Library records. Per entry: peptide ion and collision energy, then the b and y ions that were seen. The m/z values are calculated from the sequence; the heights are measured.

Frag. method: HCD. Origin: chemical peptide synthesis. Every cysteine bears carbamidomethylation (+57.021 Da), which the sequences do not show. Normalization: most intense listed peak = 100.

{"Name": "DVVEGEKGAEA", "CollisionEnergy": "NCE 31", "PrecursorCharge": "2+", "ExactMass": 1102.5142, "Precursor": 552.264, "data": {"215.103": [100, "b2"], "219.098": [3, "y2"], "314.171": [22, "b3"], "443.214": [12, "b4"], "445.217": [7, "y9++"], "475.251": [19, "y5"], "500.235": [1, "b5"], "604.294": [5, "y6"], "629.278": [2, "b6"], "661.315": [72, "y7"], "790.358": [60, "y8"], "814.394": [3, "b8"], "885.431": [7, "b9"], "889.426": [42, "y9"], "1014.474": [3, "b10"]}}

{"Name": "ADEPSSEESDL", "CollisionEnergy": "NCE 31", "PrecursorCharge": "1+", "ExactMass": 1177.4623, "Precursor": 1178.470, "data": {"187.071": [12, "b2"], "247.129": [3, "y2"], "316.114": [21, "b3"], "413.167": [6, "b4"], "463.203": [6, "y4"], "500.199": [6, "b5"], "587.231": [16, "b6"], "679.278": [7, "y6"], "716.273": [25, "b7"], "863.363": [100, "y8"], "932.348": [6, "b9"], "992.405": [5, "y9"], "1047.375": [4, "b10"]}}

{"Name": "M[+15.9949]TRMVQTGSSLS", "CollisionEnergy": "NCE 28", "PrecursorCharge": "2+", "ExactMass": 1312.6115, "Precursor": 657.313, "data": {"106.050": [5, "y1"], "219.134": [49, "y2"], "306.166": [11, "y3"], "382.183": [8, "b6++"], "393.198": [3, "y4"], "432.707": [22, "b7++"], "450.219": [8, "y5"], "461.218": [41, "b8++"], "504.734": [30, "b9++"], "536.232": [6, "b4"], "548.250": [40, "b10++"], "551.267": [22, "y6"], "604.792": [14, "b11++"], "635.300": [32, "b5"], "679.326": [5, "y7"], "763.359": [86, "b6"], "864.407": [38, "b7"], "921.428": [32, "b8"], "1008.460": [43, "b9"], "1095.492": [100, "b10"]}}

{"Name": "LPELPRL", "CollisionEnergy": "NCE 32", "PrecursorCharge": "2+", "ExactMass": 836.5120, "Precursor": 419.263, "data": {"132.102": [3, "y1"], "211.144": [6, "b2"], "288.203": [2, "y2"], "340.187": [9, "b3"], "353.716": [5, "b6++"], "362.721": [100, "y6++"], "385.256": [45, "y3"], "498.340": [60, "y4"], "627.382": [93, "y5"], "724.435": [55, "y6"]}}

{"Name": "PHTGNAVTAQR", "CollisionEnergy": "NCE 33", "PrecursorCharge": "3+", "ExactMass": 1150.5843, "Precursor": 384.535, "data": {"175.119": [23, "y1"], "235.119": [27, "b2"], "254.119": [5, "b5++"], "303.178": [11, "y2"], "339.172": [2, "b7++"], "374.215": [24, "y3"], "475.262": [100, "y4"], "507.231": [18, "b5"], "574.331": [6, "y5"], "578.268": [36, "b6"]}}

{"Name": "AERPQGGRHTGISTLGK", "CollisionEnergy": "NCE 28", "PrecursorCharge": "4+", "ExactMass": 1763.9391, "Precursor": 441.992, "data": {"147.113": [11, "y1"], "179.098": [3, "b3++"], "201.087": [6, "b2"], "204.134": [30, "y2"], "209.637": [1, "y4++"], "253.153": [4, "y5++"], "291.653": [1, "b5++"], "309.695": [1, "y6++"], "317.218": [20, "y3"], "330.506": [4, "b9+++"], "357.188": [7, "b3"], "364.188": [7, "b10+++"], "383.195": [17, "b11+++"], "388.729": [1, "y8++"], "395.223": [2, "y12+++"], "418.266": [14, "y4"], "420.890": [4, "b12+++"], "426.725": [8, "b8++"], "449.901": [8, "b13+++"], "470.260": [6, "y14+++"], "483.583": [1, "b14+++"], "495.255": [20, "b9++"], "505.298": [55, "y5"], "522.294": [48, "y15+++"], "545.779": [3, "b10++"], "563.820": [2, "y11++"], "565.308": [100, "y16+++"], "574.289": [78, "b11++"], "592.331": [19, "y12++"], "618.382": [8, "y6"], "630.831": [22, "b12++"], "656.360": [2, "y13++"], "674.347": [5, "b13++"], "675.404": [6, "y7"], "704.886": [3, "y14++"], "724.871": [11, "b14++"], "852.443": [1, "b8"]}}

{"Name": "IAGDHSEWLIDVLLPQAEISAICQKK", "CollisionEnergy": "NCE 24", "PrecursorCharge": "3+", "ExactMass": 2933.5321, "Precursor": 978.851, "data": {"147.113": [4, "y1"], "494.236": [3, "b5"], "505.241": [4, "b9++"], "561.783": [3, "b10++"], "563.297": [6, "y4"], "574.311": [2, "y10++"], "581.268": [3, "b6"], "619.296": [43, "b11++"], "638.340": [2, "y11++"], "668.830": [68, "b12++"], "686.866": [100, "y12++"], "710.310": [5, "b7"], "725.372": [36, "b13++"], "743.408": [13, "y13++"], "747.418": [7, "y6"], "781.914": [9, "b14++"], "799.950": [4, "y14++"], "834.450": [13, "y7"], "849.485": [3, "y15++"], "896.390": [5, "b8"], "947.534": [11, "y8"], "963.540": [3, "y17++"], "1009.474": [10, "b9"], "1020.082": [3, "y18++"], "1076.577": [9, "y9"], "1113.122": [4, "y19++"], "1122.558": [7, "b10"], "1147.614": [7, "y10"], "1177.643": [3, "y20++"], "1221.159": [6, "y21++"], "1237.585": [12, "b11"], "1275.673": [5, "y11"], "1289.688": [2, "y22++"], "1330.673": [2, "b24++"], "1336.653": [17, "b12"], "1347.202": [3, "y23++"], "1372.725": [85, "y12"], "1375.713": [3, "y24++"], "1449.737": [18, "b13"], "1485.809": [7, "y13"], "1562.821": [24, "b14"]}}

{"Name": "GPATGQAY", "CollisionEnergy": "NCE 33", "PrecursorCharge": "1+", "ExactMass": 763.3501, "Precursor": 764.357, "data": {"155.081": [54, "b2"], "182.081": [35, "y1"], "226.119": [100, "b3"], "327.166": [89, "b4"], "381.177": [25, "y3"], "384.188": [37, "b5"], "512.246": [32, "b6"], "583.283": [27, "b7"]}}

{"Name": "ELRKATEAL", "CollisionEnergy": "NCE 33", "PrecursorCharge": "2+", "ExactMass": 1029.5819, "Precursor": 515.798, "data": {"132.102": [90, "y1"], "203.139": [92, "y2"], "243.134": [7, "b2"], "299.687": [4, "b5++"], "350.211": [11, "b6++"], "394.735": [5, "y7++"], "399.235": [21, "b3"], "414.732": [39, "b7++"], "433.229": [3, "y4"], "450.251": [100, "b8++"], "451.277": [37, "y8++"], "527.330": [20, "b4"], "598.367": [39, "b5"], "632.361": [5, "y6"], "699.415": [38, "b6"], "788.462": [10, "y7"], "828.457": [85, "b7"], "899.495": [36, "b8"], "901.547": [1, "y8"]}}

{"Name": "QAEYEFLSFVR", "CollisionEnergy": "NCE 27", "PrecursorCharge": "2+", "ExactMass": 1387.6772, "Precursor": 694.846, "data": {"175.119": [12, "y1"], "200.103": [30, "b2"], "274.187": [8, "y2"], "329.146": [30, "b3"], "421.256": [18, "y3"], "492.209": [5, "b4"], "508.288": [72, "y4"], "530.777": [5, "y8++"], "621.251": [4, "b5"], "621.372": [58, "y5"], "768.440": [100, "y6"], "881.404": [2, "b7"], "897.483": [69, "y7"], "1060.546": [52, "y8"], "1189.589": [48, "y9"], "1260.626": [11, "y10"]}}

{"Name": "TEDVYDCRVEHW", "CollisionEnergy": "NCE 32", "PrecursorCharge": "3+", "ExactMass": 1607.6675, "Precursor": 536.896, "data": {"205.097": [11, "y1"], "231.098": [37, "b2"], "342.156": [26, "y2"], "346.124": [23, "b3"], "443.703": [32, "y6++"], "445.193": [2, "b4"], "471.199": [4, "y3"], "501.217": [9, "y7++"], "570.267": [2, "y4"], "582.748": [48, "y8++"], "632.282": [32, "y9++"], "689.796": [100, "y10++"], "726.368": [2, "y5"], "754.317": [22, "y11++"], "886.399": [12, "y6"], "1001.426": [16, "y7"], "1164.489": [17, "y8"], "1267.526": [2, "b10"]}}